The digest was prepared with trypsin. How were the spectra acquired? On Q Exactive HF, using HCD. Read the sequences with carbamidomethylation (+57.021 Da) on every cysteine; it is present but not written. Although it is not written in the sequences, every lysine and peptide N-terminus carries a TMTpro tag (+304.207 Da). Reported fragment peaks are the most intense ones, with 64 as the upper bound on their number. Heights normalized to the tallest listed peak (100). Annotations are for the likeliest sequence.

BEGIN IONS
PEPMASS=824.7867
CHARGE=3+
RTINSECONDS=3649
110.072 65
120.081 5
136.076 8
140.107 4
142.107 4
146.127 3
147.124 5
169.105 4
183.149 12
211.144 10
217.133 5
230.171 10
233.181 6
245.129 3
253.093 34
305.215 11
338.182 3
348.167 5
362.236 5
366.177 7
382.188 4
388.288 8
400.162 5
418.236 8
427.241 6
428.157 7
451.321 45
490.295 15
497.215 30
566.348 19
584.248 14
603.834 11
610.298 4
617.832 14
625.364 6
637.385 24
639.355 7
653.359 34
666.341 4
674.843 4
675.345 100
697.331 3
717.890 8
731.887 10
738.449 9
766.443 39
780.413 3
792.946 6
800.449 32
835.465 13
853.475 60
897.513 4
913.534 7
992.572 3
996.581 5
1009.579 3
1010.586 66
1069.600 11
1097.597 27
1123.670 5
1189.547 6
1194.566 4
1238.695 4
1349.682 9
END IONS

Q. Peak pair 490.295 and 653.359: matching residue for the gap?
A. The gap equals 163.064 and corresponds to tyrosine (Y), which has a residue mass of 163.063.

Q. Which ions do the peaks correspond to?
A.
- y1, 451.321
- y2, 566.348
- y3, 637.385
- y4, 800.449
- y5, 913.534
- y6, 1010.586
- y7, 1123.670
- y8, 1238.695
- b1, 362.236
- b2, 490.295
- b3, 653.359
- b4, 766.443
- b5, 853.475
- b7, 1097.597
- b8^2, 617.832
- b9, 1349.682
- b9^2, 675.345
- b10^2, 731.887
- b11^2, 780.413
- y6-H2O, 992.572
- b5-H2O, 835.465
- b9-H2O^2, 666.341
- a3, 625.364
- a4, 738.449
- a7, 1069.600
- internal IP-CO, 183.149
- internal IP, 211.144
- internal PF-CO, 217.133
- internal PF, 245.129
- internal HD, 253.093
- internal HDI, 366.177
- internal PFH, 382.188
- internal FHD, 400.162
- internal PFHD, 497.215
- internal PFHDI, 610.298
- Imm-H, 110.072
- Imm-F, 120.081
- Imm-Y, 136.076
- whole tag, 305.215

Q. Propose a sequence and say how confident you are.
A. {"GQYISPFHDIPIYADK": "firm, 99%"}